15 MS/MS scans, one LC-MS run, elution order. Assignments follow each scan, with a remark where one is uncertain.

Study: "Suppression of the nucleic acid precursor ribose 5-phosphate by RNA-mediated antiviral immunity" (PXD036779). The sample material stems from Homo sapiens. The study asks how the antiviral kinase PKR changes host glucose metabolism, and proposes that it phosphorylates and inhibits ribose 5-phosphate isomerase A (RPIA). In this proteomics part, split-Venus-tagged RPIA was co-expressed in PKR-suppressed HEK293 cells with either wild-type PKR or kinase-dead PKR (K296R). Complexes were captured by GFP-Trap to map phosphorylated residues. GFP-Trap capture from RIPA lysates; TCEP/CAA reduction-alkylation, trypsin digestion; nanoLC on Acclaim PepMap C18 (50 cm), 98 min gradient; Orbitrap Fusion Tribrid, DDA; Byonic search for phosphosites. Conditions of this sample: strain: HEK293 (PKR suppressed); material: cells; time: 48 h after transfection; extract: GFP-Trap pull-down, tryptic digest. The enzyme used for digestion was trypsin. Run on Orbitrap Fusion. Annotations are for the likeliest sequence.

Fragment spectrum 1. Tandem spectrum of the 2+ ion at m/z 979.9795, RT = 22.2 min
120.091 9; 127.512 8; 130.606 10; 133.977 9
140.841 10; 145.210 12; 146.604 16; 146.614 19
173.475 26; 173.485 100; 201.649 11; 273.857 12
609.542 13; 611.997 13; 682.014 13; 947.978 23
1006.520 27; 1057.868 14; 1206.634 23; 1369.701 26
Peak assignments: 947.98 [parent-CH4SO²⁺] | 1006.52 [y10] | 1206.63 [y12] | 1369.70 [y13]
Candidate peptides:
  M[Oxidation]GQKEYSIGTGSTKQEAK | 0.60
  something else | 0.40
Neutral mass: 1957.944 Da

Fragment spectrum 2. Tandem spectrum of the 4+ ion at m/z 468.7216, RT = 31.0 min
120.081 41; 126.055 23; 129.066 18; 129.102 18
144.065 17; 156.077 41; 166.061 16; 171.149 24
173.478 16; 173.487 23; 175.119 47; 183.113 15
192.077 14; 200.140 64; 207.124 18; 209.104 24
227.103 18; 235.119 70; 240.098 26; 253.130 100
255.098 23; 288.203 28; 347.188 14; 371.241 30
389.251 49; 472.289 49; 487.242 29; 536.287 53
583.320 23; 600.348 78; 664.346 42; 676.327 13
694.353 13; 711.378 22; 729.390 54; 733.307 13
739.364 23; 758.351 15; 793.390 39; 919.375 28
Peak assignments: 120.08 [F immonium] | 156.08 [y1] | 200.14 [a2] | 235.12 [y2-H2O] | 253.13 [y2] | 487.24 [y4] | 733.31 [y6] | 919.38 [y8]
Candidate peptides:
  NIAHQNKFGEDMPHPH | 0.90
Modified residues: none; Calculated monoisotopic mass: 1870.8533 Da; Protein match: Protein deacetylase HDAC6 (HDAC6, Q9UBN7); Location: 1200-1215; Neutral mass: 1870.857 Da

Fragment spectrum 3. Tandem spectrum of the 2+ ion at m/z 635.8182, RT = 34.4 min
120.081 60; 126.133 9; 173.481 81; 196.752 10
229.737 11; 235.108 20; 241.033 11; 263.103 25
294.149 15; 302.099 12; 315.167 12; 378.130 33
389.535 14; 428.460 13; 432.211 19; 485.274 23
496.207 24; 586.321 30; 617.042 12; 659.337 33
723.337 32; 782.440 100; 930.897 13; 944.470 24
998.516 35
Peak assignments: none made
Candidate peptides: unknown
Neutral mass: 1269.622 Da

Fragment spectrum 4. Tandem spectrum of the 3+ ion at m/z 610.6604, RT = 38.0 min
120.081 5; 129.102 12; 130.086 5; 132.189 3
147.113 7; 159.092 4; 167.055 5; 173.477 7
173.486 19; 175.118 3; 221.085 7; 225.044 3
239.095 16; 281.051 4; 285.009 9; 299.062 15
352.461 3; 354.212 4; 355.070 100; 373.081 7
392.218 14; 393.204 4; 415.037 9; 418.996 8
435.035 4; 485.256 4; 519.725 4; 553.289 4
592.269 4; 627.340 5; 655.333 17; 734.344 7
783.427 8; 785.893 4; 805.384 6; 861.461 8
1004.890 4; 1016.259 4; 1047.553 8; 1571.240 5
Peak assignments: 120.08 [F immonium] | 129.10 [y1-H2O] | 130.09 [y1-NH3] | 147.11 [y1] | 159.09 [W immonium] | 392.22 [b6²⁺] | 485.26 [b7²⁺] | 627.34 [a5] | 655.33 [b5] | 783.43 [b6] | 785.89 [b13²⁺] | 861.46 [y8] | 1047.55 [y9]
Candidate peptides:
  FDRVHKWSEVNTAIK | 0.90
Modified residues: none; Calculated monoisotopic mass: 1828.9584 Da; Protein match: Ribose-5-phosphate isomerase (RPIA, P49247); Location: 262-276; Neutral mass: 1828.959 Da

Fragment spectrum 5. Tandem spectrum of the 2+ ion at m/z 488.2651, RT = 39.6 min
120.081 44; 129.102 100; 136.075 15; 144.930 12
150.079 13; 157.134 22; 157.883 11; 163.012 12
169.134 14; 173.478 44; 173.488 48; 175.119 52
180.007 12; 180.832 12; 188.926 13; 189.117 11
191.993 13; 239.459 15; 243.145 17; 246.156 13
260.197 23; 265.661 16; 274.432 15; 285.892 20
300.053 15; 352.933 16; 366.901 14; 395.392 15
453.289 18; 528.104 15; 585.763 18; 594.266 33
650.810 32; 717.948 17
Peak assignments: none made
Candidate peptides: no confident match
Neutral mass: 974.516 Da

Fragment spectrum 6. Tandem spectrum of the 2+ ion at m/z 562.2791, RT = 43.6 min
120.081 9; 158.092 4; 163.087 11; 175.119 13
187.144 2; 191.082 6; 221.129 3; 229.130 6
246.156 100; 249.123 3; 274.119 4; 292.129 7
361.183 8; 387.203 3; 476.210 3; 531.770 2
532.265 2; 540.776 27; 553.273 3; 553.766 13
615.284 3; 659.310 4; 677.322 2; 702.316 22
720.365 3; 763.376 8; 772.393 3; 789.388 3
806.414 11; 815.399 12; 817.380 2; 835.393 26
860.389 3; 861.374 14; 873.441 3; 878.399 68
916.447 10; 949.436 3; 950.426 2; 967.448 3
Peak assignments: 120.08 [F immonium] | 158.09 [y1-NH3] | 175.12 [y1] | 221.13 [a2] | 229.13 [y2-NH3] | 246.16 [y2] | 249.12 [b2] | 553.27 [parent-H2O²⁺] | 553.77 [parent-NH3²⁺] | 860.39 [b7-H2O] | 861.37 [b7-NH3] | 878.40 [b7] | 949.44 [b8]
Candidate peptides:
  FTRSQEEAR | 0.35
  something else | 0.65
Neutral mass: 1122.544 Da

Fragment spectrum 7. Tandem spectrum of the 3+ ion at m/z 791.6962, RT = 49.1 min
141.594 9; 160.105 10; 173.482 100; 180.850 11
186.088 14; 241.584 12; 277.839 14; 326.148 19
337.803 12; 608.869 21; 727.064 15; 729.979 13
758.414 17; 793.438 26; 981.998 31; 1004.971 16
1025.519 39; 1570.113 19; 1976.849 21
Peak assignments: none made
Candidate peptides: not identified
Neutral mass: 2372.067 Da

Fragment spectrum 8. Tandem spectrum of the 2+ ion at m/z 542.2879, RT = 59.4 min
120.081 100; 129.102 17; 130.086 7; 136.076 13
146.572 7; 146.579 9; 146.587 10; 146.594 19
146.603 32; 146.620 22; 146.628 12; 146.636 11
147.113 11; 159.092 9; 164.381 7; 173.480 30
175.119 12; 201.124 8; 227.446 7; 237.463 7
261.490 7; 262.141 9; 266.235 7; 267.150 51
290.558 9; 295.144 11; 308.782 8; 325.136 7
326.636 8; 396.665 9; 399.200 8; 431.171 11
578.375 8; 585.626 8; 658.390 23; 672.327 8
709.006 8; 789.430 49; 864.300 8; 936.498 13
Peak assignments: 120.08 [F immonium] | 129.10 [y1-H2O] | 130.09 [y1-NH3] | 147.11 [y1] | 267.15 [a2] | 295.14 [b2] | 399.20 [GNQV internal] | 431.17 [MGNQ internal] | 658.39 [y6] | 789.43 [y7] | 936.50 [y8]
Candidate peptides:
  FFMGNQVLK | 0.80
  something else | 0.20
Neutral mass: 1082.561 Da

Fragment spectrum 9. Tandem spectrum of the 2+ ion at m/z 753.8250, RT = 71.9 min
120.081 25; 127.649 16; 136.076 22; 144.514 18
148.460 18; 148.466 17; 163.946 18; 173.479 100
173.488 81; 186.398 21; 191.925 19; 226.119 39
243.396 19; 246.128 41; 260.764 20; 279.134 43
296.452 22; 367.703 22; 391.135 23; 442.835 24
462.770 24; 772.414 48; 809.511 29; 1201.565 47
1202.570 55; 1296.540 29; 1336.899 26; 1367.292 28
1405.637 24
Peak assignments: none made
Candidate peptides: unknown
Neutral mass: 1505.635 Da

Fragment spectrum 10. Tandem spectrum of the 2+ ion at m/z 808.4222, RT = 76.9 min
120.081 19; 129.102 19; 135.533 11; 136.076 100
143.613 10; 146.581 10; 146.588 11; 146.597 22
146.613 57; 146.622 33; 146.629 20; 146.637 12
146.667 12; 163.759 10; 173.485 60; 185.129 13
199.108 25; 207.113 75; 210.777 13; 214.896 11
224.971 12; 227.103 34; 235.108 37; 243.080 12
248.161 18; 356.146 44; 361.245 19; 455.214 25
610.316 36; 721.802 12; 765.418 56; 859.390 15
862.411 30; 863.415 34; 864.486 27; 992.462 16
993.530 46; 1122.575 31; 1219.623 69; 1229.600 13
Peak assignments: none made
Candidate peptides: not identified
Neutral mass: 1614.830 Da

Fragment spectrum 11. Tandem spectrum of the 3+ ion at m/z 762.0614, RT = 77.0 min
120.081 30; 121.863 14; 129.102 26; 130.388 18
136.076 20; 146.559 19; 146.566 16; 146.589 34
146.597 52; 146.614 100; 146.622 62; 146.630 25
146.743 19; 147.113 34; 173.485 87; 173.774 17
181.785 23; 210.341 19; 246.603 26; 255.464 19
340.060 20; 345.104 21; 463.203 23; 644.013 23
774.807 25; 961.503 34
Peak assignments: none made
Candidate peptides: unidentified
Neutral mass: 2283.162 Da

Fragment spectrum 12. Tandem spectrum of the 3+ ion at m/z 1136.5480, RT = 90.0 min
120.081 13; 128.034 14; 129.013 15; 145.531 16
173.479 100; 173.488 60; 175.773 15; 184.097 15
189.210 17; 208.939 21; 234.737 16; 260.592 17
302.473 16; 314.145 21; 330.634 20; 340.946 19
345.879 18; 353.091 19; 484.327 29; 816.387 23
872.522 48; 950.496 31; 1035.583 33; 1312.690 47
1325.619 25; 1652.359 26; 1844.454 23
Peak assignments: 120.08 [F immonium] | 314.15 [NQA internal] | 484.33 [y4] | 872.52 [y8] | 950.50 [y17²⁺] | 1035.58 [y9] | 1312.69 [y11]
Candidate peptides:
  GKNQAFIEM[Oxidation]NTEEAANTMVNYYTSVTPVLR | 0.35
  GKNQAFIEMNTEEAANTM[Oxidation]VNYYTSVTPVLR | 0.25
  something else | 0.40
Neutral mass: 3406.622 Da

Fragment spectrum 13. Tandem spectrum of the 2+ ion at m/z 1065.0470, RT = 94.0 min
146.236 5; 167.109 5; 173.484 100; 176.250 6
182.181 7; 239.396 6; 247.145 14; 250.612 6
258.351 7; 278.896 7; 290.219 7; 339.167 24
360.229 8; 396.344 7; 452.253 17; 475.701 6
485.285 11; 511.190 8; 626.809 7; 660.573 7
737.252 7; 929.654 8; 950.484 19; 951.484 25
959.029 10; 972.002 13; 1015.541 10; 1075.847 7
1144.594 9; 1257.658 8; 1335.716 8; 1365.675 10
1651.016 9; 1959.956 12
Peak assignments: 247.15 [b2] | 360.23 [b3] | 1015.54 [y10] | 1144.59 [y11]
Candidate peptides:
  VFLIYEGYEGLVEGGENIK | 0.60
  something else | 0.40
Neutral mass: 2128.079 Da

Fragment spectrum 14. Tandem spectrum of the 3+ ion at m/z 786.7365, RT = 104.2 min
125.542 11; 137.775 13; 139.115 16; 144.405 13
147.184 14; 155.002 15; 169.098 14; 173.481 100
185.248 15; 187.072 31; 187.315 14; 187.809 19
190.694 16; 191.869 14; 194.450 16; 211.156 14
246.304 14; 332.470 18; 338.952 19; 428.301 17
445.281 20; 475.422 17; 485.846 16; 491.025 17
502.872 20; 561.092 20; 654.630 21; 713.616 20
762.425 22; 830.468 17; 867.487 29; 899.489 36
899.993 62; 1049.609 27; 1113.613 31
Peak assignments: 187.07 [b2] | 445.28 [y5] | 762.43 [y8] | 867.49 [y18-CH4SO²⁺] | 899.49 [y18²⁺] | 899.99 [y18²⁺ iso1] | 1049.61 [y11-CH4SO] | 1113.61 [y11]
Candidate peptides:
  GEMAATPAGFAQLTHLLM[Oxidation]GLAGGK | 0.60
  something else | 0.40
Neutral mass: 2357.188 Da

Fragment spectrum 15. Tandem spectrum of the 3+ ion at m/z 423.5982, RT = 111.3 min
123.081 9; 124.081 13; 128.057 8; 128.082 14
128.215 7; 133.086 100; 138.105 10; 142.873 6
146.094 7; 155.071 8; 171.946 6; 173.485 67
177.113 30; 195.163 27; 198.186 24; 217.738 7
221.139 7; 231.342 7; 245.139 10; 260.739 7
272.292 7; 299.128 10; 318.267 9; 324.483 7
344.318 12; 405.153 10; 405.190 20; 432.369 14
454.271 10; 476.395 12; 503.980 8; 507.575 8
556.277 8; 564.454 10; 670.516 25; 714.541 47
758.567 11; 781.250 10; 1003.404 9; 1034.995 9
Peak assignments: 221.14 [b4²⁺]
Candidate peptides:
  RGARLLPLASSK | 0.45
  something else | 0.55
Neutral mass: 1267.773 Da